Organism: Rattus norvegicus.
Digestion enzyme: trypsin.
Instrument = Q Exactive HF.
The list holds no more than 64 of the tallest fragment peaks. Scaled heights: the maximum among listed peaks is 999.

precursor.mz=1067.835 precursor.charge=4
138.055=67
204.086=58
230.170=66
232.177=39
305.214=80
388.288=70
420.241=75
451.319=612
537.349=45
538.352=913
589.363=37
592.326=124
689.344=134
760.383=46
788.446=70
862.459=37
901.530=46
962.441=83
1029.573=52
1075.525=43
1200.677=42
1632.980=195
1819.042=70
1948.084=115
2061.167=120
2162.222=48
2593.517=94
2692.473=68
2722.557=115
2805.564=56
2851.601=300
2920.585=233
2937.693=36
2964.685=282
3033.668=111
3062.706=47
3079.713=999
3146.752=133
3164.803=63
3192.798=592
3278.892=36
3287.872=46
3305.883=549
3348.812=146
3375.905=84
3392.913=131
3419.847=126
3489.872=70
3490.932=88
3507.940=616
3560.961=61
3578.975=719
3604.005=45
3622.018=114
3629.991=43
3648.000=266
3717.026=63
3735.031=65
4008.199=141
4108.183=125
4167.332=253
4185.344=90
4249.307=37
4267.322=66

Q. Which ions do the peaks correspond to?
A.
538.352,y2
451.319,y1
1632.980,b10
689.344,y3
592.326,b3
2061.167,b14
1948.084,b13
3490.932,b24-H2O
3375.905,b23-H2O
962.441,y6
305.214,tag ion
420.241,b1
1819.042,b12
788.446,b5
2162.222,b15
3062.706,b20-H2O
901.530,b6
760.383,y4
1075.525,y7
1200.677,b9

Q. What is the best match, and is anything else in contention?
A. (+304.21)-DTAPVLEGLK(+304.21)GEEITK(+304.21)EEIDILSDAC(+47.98)SK(+304.21)
Chance of being right: 90%